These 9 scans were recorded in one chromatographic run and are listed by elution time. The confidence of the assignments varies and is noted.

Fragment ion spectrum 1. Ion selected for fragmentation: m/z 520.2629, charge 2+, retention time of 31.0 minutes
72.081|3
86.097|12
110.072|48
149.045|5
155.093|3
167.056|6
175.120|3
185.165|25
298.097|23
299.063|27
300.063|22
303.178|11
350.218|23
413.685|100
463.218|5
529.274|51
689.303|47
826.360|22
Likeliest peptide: LVHC[Carbamidomethyl]PEQR as its M+1 isotope (confidence 99%)
Elemental formula: C43H71N15O13S
Residues the ladder does not order: P5-E6
Fragment annotation: y_1 = 175.120; y_2 = 303.178; y_4 = 529.274; y_5 = 689.303; y_6 = 826.360; y_6²⁺ = 413.685; y_7²⁺ = 463.218; b_3 = 350.218; a_2 = 185.165; int. HC[Carbamidomethyl] = 298.097; immonium V = 72.081; immonium L/I = 86.097; immonium H = 110.072

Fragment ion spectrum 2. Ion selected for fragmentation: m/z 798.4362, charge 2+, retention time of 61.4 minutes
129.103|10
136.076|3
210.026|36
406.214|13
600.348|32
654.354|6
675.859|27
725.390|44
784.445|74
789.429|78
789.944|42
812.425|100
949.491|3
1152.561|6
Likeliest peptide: SVSGRLPN[Deamidated]HKLC[Carbamidomethyl]VK (confidence 90%)
Elemental formula: C68H118N22O20S
Residues the ladder does not order: S1-L6, P7-N8, K10-L11
Fragment annotation: y_3 = 406.214; y_6 = 784.445; b_6 = 600.348; b_8 = 812.425; b_9 = 949.491; b_12²⁺ = 675.859; b_13²⁺ = 725.390; y_1-H2O = 129.103; precursor-H2O²⁺ = 789.429

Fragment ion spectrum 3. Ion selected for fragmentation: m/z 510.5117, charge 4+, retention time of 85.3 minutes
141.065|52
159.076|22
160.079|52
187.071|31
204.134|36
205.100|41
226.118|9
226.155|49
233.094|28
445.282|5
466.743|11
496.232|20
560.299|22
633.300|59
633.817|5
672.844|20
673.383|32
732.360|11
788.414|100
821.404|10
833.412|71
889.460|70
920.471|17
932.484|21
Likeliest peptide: ADGPQPKPTDVVTVHYEGK as its M+1 isotope (confidence 90%)
Elemental formula: C90H140N24O30
Residues the ladder does not order: A1-D2, G3-K7, P8-V11, Y16-E17, G18-K19
Fragment annotation: y_2 = 204.134; y_4 = 496.232; y_5 = 633.300; y_6 = 732.360; y_7 = 833.412; y_8 = 932.484; y_8²⁺ = 466.743; y_12²⁺ = 672.844; b_2 = 187.071; y_16-NH3²⁺ = 889.460; a_2 = 159.076; int. PQ = 226.118; int. PK = 226.155

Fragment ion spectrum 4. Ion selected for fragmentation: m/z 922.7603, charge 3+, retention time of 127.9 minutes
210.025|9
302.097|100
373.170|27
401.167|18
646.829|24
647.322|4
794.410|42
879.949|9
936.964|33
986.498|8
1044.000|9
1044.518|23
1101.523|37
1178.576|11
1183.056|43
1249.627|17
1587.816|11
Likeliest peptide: ADDVYDDVNGNPQALTGEAFKSHSSK as its M+1 isotope (confidence 90%)
Elemental formula: C117H177N33O45
Residues the ladder does not order: A1-D3, G10-N11, P12-L15, T16-K26
Fragment annotation: y_11 = 1178.576; y_15 = 1587.816; y_15²⁺ = 794.410; y_17²⁺ = 879.949; y_18²⁺ = 936.964; y_19²⁺ = 986.498; y_21²⁺ = 1101.523; y_22²⁺ = 1183.056; b_3 = 302.097; b_4 = 401.167; a_4 = 373.170

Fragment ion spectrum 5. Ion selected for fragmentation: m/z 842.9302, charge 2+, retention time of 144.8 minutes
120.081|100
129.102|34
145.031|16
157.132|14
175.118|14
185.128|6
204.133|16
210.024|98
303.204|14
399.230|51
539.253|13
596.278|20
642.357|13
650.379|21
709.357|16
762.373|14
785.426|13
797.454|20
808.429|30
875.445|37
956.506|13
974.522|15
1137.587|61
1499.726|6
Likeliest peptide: AISSGPNTFVLGGSYGR as its M+2 isotope (confidence 90%)
Elemental formula: C74H115N21O24
Residues the ladder does not order: A1-I2, S3-F9, G13-G16
Fragment annotation: y_1 = 175.118; y_5 = 539.253; y_6 = 596.278; y_7 = 709.357; y_8 = 808.429; b_2 = 185.128; a_2 = 157.132; immonium F = 120.081

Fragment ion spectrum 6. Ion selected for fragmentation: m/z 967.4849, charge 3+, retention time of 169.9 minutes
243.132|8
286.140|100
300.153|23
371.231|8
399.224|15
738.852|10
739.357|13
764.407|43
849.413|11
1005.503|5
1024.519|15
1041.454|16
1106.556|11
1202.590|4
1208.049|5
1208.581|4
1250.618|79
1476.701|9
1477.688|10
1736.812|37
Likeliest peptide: VGELPGPVYHLPYPSADTGVTC[Carbamidomethyl]EQALK as its M+2 isotope (confidence 90%)
Elemental formula: C130H200N32O41S
Residues the ladder does not order: V1-E3, P5-L11, P12-Y13, P14-D17, G19-V20, T21-K27
Fragment annotation: y_7 = 849.413; y_9 = 1005.503; y_10 = 1106.556; y_14 = 1476.701; y_14²⁺ = 738.852; y_16 = 1736.812; y_23²⁺ = 1250.618; b_3 = 286.140; b_4 = 399.224; a_4 = 371.231; int. EL = 243.132; int. GEL = 300.153; y_14²⁺ iso1 = 739.357

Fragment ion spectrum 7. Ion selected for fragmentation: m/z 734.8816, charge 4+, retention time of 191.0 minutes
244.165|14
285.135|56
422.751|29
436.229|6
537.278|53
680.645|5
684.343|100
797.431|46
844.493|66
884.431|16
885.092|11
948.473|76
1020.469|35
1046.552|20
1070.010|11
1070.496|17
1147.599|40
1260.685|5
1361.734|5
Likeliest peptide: IANETEDRFVNATLTLTSDPEVFKPK as its M+1 isotope (confidence 55%)
Fragment annotation: y_2 = 244.165; y_7 = 844.493; y_7²⁺ = 422.751; y_9 = 1046.552; y_10 = 1147.599; y_11 = 1260.685; y_12 = 1361.734

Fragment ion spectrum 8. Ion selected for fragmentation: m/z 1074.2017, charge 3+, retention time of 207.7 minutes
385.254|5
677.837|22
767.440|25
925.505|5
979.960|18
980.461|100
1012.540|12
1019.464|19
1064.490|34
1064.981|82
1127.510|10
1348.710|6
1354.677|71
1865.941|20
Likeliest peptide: ILEAVGDSHVDLVISDMAPNMSGTPAVDIPR as its M+1 isotope (confidence 60%)
Fragment annotation: y_3 = 385.254; y_7 = 767.440; y_9 = 925.505; y_10 = 1012.540; y_13 = 1354.677; y_13²⁺ = 677.837; b_13 = 1348.710; b_18 = 1865.941

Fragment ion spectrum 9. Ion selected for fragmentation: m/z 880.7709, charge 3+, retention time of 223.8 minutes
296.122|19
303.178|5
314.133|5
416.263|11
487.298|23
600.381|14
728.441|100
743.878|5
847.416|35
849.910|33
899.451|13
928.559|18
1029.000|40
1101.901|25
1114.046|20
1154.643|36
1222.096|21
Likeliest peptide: VPSEGIC[Carbamidomethyl]VVPDMLRGDVEIPWDR as its M+1 isotope (confidence 85%)
Elemental formula: C115H183N31O36S2
Residues the ladder does not order: S3-E4, G5-I6, C7-V8, P10-D11, M12-R23
Fragment annotation: y_12²⁺ = 743.878; y_14²⁺ = 849.910; y_15²⁺ = 899.451; y_17²⁺ = 1029.000; y_19²⁺ = 1114.046; y_21²⁺ = 1222.096; y_22³⁺ = 847.416; int. PSE-H2O = 296.122; int. PSE = 314.133

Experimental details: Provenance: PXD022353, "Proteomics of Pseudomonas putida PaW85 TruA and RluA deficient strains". Material from Pseudomonas putida KT2440 was analysed. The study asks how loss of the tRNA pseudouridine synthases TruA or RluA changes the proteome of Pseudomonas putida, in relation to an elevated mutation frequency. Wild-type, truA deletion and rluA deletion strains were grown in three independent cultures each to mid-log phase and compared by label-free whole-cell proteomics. The sample: strain: PaW85 (KT2440 isogenic); material: whole cells; genotype: truA deletion; medium: M9 glucose + casamino acids; time: mid-log phase. Protease used: trypsin. Acquired on LTQ Orbitrap XL.